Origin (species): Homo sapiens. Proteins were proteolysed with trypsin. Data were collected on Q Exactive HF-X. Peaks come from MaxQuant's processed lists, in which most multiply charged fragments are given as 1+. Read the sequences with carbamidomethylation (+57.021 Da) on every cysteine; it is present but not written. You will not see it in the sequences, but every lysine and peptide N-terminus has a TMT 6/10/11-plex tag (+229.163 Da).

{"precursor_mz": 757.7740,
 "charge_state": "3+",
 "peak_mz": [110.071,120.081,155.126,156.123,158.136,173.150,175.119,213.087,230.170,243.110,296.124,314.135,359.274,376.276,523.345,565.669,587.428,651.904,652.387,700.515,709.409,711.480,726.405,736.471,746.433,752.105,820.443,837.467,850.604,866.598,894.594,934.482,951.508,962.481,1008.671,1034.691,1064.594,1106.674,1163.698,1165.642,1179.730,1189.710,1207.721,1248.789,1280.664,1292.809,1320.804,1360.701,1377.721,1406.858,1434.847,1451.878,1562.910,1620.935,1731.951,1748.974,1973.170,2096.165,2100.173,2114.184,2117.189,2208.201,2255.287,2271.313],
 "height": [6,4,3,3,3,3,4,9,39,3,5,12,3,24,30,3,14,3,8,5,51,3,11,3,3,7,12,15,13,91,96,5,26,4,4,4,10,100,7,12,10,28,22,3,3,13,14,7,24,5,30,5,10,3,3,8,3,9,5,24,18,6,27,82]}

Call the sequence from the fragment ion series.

With a charge of 3+, the precursor at m/z 757.7740 amounts to 2270.300 Da as a neutral molecule.

Reading from the C-terminal end, the y series starts at water plus a proton (19.018):
y1 376.276: +357.258 = K(+229.16)
y2 523.345: +147.069 = F
y3 652.387: +129.042 = E
y4 709.409: +57.022 = G
y5 837.467: +128.058 = Q
y6 951.508: +114.041 = N
y7 1064.594: +113.086 = L/I
y8 1165.642: +101.048 = T
y9 1280.664: +115.022 = D
y10 1377.721: +97.057 = P
Beyond the last y ion, up to the whole peptide (MH+): 893.59 = an unresolved gap

Reading the b ions from the N-terminus, with a proton (1.007) as the start:
b1 587.428: +586.421 = K(+229.16) with the terminal +229.16
b2 700.515: +113.087 = L/I
b4 894.594: +194.079 = a gap consistent with G + H
b6 1106.674: +212.080 = a gap consistent with D + P
b7 1207.721: +101.047 = T
b8 1320.804: +113.083 = L/I
b9 1434.847: +114.043 = N
b10 1562.910: +128.063 = Q
b? 1748.974: +186.064 = a gap consistent with W, or A + D, or E + G
Difference between MH+ less water and the last b ion: 504.32 = a gap consistent with F + K(+229.16)

That gives KL{194.079}PDTLNQGEFK; these steps do not settle the rest. Read L as L or I.

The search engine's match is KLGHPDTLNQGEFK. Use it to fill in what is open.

194.079: GH, 194.080 by calculation
Total: 2270.299 Da calculated, 2270.300 Da from the precursor.

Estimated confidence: 0.99
Fragment assignments:
m/z 376.276: y1
m/z 523.345: y2
m/z 652.387: y3
m/z 709.409: y4
m/z 837.467: y5
m/z 951.508: y6
m/z 1064.594: y7
m/z 1165.642: y8
m/z 1280.664: y9
m/z 1377.721: y10
m/z 587.428: b1
m/z 700.515: b2
m/z 894.594: b4
m/z 1106.674: b6
m/z 1207.721: b7
m/z 1320.804: b8
m/z 1434.847: b9
m/z 1562.910: b10
m/z 1748.974: b12
m/z 820.443: y5-NH3
m/z 934.482: y6-NH3
m/z 1360.701: y10-NH3
m/z 1189.710: b7-H2O
m/z 651.904: b8-H2O^2+
m/z 1731.951: b12-NH3
m/z 866.598: a4
m/z 1179.730: a7
m/z 1292.809: a8
m/z 1406.858: a9
m/z 752.105: precursor-NH3^3+
m/z 2271.313: precursor
m/z 213.087: internal-PD
m/z 243.110: internal-NQ
m/z 296.124: internal-PDT-H2O
m/z 314.135: internal-PDT
m/z 110.071: H immonium
m/z 120.081: F immonium
m/z 230.170: intact tag